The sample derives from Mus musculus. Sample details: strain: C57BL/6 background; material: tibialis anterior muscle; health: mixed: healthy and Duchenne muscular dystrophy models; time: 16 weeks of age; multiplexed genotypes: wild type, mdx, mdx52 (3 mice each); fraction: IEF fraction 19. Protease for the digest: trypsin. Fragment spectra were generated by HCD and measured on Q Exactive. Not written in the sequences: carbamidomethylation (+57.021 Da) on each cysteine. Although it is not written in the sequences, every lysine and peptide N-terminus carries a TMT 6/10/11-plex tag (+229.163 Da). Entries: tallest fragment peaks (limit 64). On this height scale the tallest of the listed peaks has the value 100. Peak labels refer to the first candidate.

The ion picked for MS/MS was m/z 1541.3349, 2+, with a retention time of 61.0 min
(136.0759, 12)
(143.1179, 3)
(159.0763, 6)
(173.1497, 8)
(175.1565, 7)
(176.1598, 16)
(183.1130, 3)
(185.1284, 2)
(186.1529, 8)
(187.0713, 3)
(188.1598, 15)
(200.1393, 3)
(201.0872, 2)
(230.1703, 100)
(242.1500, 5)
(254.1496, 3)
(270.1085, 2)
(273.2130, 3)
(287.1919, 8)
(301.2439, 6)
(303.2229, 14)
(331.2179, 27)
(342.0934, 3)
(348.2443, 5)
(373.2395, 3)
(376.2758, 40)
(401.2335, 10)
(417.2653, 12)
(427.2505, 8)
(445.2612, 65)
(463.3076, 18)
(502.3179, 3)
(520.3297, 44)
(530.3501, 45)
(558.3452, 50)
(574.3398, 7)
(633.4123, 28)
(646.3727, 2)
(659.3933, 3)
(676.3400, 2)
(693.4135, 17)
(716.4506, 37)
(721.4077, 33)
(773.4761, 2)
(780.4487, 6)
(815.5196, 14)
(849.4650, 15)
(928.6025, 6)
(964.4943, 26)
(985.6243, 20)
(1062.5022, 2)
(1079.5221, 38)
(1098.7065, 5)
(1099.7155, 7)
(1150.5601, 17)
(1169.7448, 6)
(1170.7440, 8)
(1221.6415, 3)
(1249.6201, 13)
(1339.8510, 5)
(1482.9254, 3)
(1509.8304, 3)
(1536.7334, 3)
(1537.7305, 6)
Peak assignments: whole tag = 230.17, b2 = 445.26, b3 = 558.35, a3 = 530.35, y3 = 520.33, y1 = 376.28, b7 = 1079.52, y5-64 = 716.45, b4 = 721.41, y4 = 633.41, b1 = 331.22, b6 = 964.49, y8-64 = 985.62, y2 = 463.31, b8 = 1150.56, a4 = 693.41, b5 = 849.47, y6-64 = 815.52, a1 = 303.22, b9 = 1249.62, a2 = 417.27, imm. Y = 136.08, b2-18 = 427.25, y10-64 13C = 1170.74, y9-64 13C = 1099.72, y10-64 = 1169.74, int. TG = 159.08, y5 = 780.45, y7-64 = 928.60, int. AGL = 242.15, y9-64 = 1098.71, y12-64 = 1339.85, b12 = 1536.73, y3-18 = 502.32, int. DA = 187.07, int. EA = 201.09, int. LA = 185.13, b7-17 = 1062.50
What it could be:
  TNLYQDDAVTGEAAGLALGLVM[+15.9949]LGSK: 99%
Mods: oxidation on M22; Molecular formula: C129[13C]8H227N31[15N]2O44S; Theoretical neutral mass: 3080.6469 Da; Explained intensity: 85%; Bonds covered: 15 of 25; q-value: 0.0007; Protein: 26S proteasome non-ATPase regulatory subunit 1 (Psmd1, Q3TXS7); Precursor neutral mass: 3080.655 Da